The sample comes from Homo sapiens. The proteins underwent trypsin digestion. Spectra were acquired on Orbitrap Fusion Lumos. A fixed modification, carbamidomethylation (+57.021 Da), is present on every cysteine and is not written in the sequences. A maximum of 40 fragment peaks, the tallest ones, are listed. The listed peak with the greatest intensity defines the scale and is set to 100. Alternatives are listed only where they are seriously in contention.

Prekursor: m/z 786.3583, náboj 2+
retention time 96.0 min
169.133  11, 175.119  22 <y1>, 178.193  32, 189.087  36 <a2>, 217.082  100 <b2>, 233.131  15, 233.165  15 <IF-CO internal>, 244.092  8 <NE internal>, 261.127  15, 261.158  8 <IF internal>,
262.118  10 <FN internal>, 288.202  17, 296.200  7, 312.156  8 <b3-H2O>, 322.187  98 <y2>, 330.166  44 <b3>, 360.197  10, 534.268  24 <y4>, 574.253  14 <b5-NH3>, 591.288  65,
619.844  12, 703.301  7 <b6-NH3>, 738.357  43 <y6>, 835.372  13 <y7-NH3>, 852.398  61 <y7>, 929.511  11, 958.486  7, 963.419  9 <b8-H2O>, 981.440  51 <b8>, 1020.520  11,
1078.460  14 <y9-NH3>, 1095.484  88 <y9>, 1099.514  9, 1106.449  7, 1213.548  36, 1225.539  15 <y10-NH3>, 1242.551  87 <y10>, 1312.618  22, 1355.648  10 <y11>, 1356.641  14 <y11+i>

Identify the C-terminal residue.
Arginine (R)

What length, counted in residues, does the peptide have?
Its length is 13 residues.

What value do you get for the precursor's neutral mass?
1570.702 Da, where the mass equals 2 times (m/z − 1.00728).

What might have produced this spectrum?
SEIFNENFGPDFR (99%)

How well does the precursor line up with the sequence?
The calculated value is m/z 786.3599, and the resulting error is -2.0 ppm.